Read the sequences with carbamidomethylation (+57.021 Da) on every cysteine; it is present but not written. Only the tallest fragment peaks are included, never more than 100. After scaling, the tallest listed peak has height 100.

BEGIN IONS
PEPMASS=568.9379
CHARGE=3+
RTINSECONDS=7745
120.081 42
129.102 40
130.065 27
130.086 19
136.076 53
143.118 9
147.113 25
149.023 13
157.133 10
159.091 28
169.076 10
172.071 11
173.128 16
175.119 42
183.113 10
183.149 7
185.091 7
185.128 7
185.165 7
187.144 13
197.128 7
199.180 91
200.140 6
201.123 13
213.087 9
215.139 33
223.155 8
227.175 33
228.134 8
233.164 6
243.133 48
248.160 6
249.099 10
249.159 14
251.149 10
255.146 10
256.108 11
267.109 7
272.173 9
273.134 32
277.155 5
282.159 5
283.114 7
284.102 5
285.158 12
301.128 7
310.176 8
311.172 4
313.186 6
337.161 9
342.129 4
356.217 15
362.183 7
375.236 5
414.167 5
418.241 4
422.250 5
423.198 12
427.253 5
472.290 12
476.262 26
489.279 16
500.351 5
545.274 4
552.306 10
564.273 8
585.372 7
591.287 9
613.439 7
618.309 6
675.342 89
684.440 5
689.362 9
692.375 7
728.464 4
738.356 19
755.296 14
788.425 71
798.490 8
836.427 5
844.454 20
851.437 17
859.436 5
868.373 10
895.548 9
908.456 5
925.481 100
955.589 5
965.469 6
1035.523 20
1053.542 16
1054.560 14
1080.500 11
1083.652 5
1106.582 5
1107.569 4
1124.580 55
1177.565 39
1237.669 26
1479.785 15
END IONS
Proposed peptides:
1. NWLNPDEFHELYK (prob. 99%)
Monoisotopic mass: 1703.7944 Da; Backbone bonds with an ion: 9 of 12; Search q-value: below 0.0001
Matched peaks: Imm-Y at 136.08, Imm-F at 120.08, y1-H2O at 129.10, y9 at 1177.57, a2 at 273.13, Imm-W at 159.09, y1 at 147.11, y1-NH3 at 130.09, y8 at 1080.50, y4 at 552.31, y5 at 689.36, y2 at 310.18, b2 at 301.13, b2-H2O at 283.11, y7 at 965.47, y6 at 836.43, b2-NH3 at 284.10
Probably co-isolated: LILEIAQHLGENTVR (3+, m/z 569.32): y1 at 175.12, b2 at 227.18, y3 at 375.24, y4 at 489.28, y6 at 675.34, y7 at 788.43, y8 at 925.48, y9 at 1053.54, y10 at 1124.58, y11 at 1237.67, y13 at 1479.79

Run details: The biological material was derived from Schistosoma mansoni. The sample: material: male posterior third (back end); time: adult, 45 days after mouse infection; sex: male. Protein cleavage by trypsin.